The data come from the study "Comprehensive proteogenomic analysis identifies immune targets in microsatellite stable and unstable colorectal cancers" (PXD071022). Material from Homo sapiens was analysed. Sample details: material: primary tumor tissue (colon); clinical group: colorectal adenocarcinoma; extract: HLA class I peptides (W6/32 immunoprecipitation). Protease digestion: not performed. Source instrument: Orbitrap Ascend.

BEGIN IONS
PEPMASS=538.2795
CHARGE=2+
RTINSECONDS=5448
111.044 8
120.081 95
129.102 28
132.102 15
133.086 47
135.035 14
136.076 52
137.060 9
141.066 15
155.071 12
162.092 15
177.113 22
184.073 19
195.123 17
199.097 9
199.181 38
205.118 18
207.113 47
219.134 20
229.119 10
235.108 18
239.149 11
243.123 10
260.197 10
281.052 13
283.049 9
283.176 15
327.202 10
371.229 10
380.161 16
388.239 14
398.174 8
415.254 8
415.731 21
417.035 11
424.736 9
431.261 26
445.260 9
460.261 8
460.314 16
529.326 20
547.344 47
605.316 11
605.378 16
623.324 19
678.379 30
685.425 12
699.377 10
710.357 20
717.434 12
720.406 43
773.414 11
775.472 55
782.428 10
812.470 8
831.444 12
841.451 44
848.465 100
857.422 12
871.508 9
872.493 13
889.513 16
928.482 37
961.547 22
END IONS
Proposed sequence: FSYMSKISL
How sure: very high
Modifications: none
Elemental formula: C50H78N10O14S
Monoisotopic mass: 1074.5420 Da
Explained intensity: 32%
Bonds covered: 7 of 8
Protein's organism: Homo sapiens
Precursor neutral mass: 1074.544 Da
What each peak is: 120.081 (Imm-F), 136.076 (Imm-Y), 547.344 (y5), 207.113 (a2), 841.451 (y7), 928.482 (y8), 219.134 (y2), 235.108 (b2), 380.161 (b3-H2O), 460.314 (y4), 132.102 (y1), 857.422 (b7), 398.174 (b3), 460.261 (internal MSKI)